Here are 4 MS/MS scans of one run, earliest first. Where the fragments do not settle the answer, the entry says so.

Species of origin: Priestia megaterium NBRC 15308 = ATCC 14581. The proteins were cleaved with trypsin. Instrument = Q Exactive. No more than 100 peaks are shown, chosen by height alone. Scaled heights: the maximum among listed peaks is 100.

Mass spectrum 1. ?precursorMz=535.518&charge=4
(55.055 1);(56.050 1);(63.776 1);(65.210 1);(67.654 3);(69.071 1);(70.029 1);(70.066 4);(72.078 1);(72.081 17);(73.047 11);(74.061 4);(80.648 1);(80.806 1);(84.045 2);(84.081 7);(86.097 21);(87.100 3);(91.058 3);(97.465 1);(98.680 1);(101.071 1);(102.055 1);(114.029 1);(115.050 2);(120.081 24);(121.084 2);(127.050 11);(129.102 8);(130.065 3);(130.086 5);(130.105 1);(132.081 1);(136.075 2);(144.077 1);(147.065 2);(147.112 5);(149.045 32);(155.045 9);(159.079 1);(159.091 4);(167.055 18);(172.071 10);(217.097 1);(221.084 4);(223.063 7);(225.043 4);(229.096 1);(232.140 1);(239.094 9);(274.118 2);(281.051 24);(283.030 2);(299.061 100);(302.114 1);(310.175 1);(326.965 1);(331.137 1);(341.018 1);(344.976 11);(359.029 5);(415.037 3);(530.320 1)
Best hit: not identified
Neutral mass: 2138.043 Da

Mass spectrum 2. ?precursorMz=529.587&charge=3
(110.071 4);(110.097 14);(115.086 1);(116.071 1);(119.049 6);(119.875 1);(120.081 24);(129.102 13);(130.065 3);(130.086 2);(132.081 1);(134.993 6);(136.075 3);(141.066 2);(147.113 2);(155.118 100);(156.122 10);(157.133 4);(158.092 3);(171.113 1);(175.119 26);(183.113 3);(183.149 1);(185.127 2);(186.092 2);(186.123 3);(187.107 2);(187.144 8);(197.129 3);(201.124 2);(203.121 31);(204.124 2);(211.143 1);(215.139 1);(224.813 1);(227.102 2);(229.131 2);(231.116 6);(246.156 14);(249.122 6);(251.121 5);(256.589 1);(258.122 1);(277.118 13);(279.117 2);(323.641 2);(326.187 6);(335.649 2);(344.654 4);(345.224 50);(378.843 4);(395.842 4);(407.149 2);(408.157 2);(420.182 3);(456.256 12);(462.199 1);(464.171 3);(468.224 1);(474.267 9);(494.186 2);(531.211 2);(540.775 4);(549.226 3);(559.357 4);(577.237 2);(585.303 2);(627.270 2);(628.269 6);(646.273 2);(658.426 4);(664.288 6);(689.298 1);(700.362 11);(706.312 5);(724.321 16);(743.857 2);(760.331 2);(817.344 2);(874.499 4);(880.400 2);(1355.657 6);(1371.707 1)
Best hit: unidentified
Neutral mass: 1585.739 Da

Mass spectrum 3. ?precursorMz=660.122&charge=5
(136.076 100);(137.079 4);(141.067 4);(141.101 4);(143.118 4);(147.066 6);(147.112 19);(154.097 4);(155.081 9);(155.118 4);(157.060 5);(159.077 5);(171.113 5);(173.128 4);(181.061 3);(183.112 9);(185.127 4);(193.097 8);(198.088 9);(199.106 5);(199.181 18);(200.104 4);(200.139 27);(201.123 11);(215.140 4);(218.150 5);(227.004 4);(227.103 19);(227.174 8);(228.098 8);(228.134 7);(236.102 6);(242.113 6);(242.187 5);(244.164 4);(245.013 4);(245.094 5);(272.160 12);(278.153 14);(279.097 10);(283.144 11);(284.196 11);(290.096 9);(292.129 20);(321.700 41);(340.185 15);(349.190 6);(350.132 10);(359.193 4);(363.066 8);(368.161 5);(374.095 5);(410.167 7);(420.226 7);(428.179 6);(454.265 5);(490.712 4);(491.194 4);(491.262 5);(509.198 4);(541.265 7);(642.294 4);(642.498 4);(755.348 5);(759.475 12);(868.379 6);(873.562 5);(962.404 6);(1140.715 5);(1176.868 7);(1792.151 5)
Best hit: no confident match
Neutral mass: 3295.574 Da

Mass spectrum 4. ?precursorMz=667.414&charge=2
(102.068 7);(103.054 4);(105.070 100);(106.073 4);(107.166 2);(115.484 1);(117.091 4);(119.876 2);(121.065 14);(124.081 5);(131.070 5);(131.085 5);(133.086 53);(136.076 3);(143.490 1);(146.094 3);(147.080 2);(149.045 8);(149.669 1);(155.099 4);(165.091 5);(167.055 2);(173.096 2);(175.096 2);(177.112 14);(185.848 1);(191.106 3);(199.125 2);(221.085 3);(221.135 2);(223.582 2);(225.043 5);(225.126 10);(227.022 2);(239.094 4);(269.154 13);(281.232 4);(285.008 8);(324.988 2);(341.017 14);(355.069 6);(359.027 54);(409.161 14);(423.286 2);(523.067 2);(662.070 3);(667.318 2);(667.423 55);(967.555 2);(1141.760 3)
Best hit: no reliable match
Neutral mass: 1332.813 Da